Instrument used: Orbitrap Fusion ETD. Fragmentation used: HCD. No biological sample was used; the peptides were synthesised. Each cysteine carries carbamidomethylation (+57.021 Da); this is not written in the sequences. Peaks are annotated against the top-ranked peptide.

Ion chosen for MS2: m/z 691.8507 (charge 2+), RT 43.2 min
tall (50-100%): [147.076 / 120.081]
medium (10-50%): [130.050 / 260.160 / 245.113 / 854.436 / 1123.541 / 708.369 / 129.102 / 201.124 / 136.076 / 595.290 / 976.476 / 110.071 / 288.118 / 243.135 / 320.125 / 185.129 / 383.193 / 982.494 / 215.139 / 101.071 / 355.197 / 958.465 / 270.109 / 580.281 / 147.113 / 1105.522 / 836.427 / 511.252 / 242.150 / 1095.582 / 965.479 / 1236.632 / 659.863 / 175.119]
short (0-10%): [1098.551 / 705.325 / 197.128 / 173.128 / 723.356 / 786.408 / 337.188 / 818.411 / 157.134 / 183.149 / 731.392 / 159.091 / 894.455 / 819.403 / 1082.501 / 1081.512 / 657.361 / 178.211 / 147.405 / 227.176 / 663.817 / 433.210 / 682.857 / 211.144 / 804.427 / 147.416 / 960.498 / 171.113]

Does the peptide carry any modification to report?
Nope.

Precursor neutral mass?
A neutral mass of 1381.687 Da follows from (m/z − 1.00728) × 2.

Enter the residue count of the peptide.
It contains 12 residues.

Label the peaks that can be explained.
147.076 (y1) | 120.081 (imm F) | 130.050 (y1-NH3) | 260.160 (y2) | 854.436 (y7) | 1123.541 (b10) | 976.476 (b9) | 288.118 (b3) | 243.135 (y2-NH3) | 320.125 (internal FGD) | 383.193 (b4-H2O) | 982.494 (y8) | 215.139 (internal TL) | 101.071 (imm Q) | 958.465 (b9-H2O) | 270.109 (b3-H2O) | 1105.522 (b10-H2O) | 836.427 (y7-H2O) | 511.252 (b5-H2O) | 242.150 (y2-H2O) | 1095.582 (y9) | 965.479 (y8-NH3) | 1236.632 (b11) | 197.128 (internal TL-H2O) | 786.408 (b7-H2O) | 657.361 (b6) | 433.210 (internal GDFL) | 682.857 (p-H2O++) | 804.427 (b7)

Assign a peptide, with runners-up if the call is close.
{"EGTLQKFGDFLQ": "99%"}

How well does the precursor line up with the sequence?
Calculated m/z 691.8512 implies an error of -0.7 ppm.

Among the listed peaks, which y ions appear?
y1, y2, y7, y8 and y9.

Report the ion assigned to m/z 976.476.
Ion b9 is the peak at m/z 976.476: the first 9 residues (EGTLQKFGD), charge 1+.

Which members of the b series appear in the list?
b3, b6, b7, b9, b10 and b11.